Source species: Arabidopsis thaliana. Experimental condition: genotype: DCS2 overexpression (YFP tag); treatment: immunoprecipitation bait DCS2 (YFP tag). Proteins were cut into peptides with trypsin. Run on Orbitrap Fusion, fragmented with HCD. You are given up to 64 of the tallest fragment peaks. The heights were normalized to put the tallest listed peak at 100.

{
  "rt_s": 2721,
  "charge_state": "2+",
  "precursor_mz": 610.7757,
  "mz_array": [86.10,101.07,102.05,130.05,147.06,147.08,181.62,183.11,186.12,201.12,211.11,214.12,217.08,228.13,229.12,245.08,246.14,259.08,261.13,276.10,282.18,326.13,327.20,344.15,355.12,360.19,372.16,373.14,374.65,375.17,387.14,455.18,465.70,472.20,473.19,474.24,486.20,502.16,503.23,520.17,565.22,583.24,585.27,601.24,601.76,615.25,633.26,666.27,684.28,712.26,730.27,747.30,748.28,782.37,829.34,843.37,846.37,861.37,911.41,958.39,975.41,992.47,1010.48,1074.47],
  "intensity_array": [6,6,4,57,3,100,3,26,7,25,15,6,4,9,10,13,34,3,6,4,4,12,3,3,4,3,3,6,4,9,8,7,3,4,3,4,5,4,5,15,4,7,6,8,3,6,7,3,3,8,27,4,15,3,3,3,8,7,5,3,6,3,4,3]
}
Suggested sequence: EVDEQM(+15.99)INVQ
Confidence: 0.50
Other candidates: EVDEQM(+15.99)LNVQ (prob. 0.50)
Mass alone cannot separate the I and L versions.
Fragment assignments for the leading candidate:
86.10  immonium L/I
101.07  immonium Q
102.05  a1
130.05  y1-NH3
147.08  y1
186.12  NV-CO internal
201.12  a2
211.11  b2-H2O
214.12  NV internal
217.08  DE-CO internal
228.13  y2-H2O
229.12  b2
245.08  DE internal
246.14  y2
261.13  M(+15.99)I internal
276.10  QM(+15.99) internal
326.13  b3-H2O
327.20  INV internal
344.15  b3
355.12  DEQ-H2O internal
360.19  y3
373.14  DEQ internal
375.17  M(+15.99)IN internal
455.18  b4-H2O
472.20  VDEQ internal
473.19  b4
474.24  M(+15.99)INV internal
503.23  QM(+15.99)IN internal
520.17  DEQM(+15.99) internal
583.24  b5-H2O
601.24  b5
684.28  b6-CH4SO
730.27  b6-H2O
748.28  b6
843.37  b7-H2O
861.37  b7
911.41  b8-CH4SO
958.39  b8-NH3
975.41  b8
1010.48  b9-CH4SO
1074.47  b9